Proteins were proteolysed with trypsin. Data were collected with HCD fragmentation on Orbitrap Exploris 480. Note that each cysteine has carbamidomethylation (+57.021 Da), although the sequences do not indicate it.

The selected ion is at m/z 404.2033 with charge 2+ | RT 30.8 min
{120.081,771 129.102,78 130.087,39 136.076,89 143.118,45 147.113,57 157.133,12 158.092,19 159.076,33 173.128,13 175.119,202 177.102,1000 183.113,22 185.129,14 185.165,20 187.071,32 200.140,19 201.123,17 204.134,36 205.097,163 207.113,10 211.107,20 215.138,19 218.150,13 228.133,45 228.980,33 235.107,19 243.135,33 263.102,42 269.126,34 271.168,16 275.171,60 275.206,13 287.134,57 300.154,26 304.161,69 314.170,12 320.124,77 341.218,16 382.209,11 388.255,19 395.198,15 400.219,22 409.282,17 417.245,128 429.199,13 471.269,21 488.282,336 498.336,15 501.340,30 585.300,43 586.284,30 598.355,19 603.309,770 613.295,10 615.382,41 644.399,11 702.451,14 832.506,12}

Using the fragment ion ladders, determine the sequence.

Precursor at m/z 404.2033 and 2+, hence neutral mass 806.392 Da.

Reading from the C-terminal end, the y series starts at water plus a proton (19.018):
y1 175.119: +156.101 = R
y2 304.161: +129.042 = E
y3 417.245: +113.084 = L/I
y4 488.282: +71.037 = A
y5 603.309: +115.027 = D
Delta (MH+ - last y): 204.09 = perhaps F + G (order unknown)

b series, N-terminal end first, starting from the mass of a proton (1.007):
b2 205.097: +204.090 = perhaps F + G (order unknown)
b3 320.124: +115.027 = D

Putting the steps together: <204.090>DALER. This is not a full sequence. L = Leu or Ile.

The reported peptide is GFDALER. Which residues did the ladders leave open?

The gap of 204.090 is GF, calculated 204.090.
Total: 806.392 Da calculated, 806.392 Da from the precursor.

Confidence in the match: strong, 95%
Fragment ions: 120.081 -> imm(F); 157.133 -> internal AL-28; 158.092 -> y1-17; 159.076 -> internal DA-28; 175.119 -> y1; 177.102 -> a2; 185.129 -> internal AL; 187.071 -> internal DA; 205.097 -> b2; 215.138 -> internal LE-28; 235.107 -> internal FD-28; 243.135 -> internal LE; 263.102 -> internal FD; 287.134 -> y2-17; 300.154 -> internal DAL; 304.161 -> y2; 314.170 -> internal ALE; 320.124 -> b3; 395.198 -> prec-18^2+; 400.219 -> y3-17; 417.245 -> y3; 429.199 -> internal DALE; 488.282 -> y4; 585.300 -> y5-18; 586.284 -> y5-17; 603.309 -> y5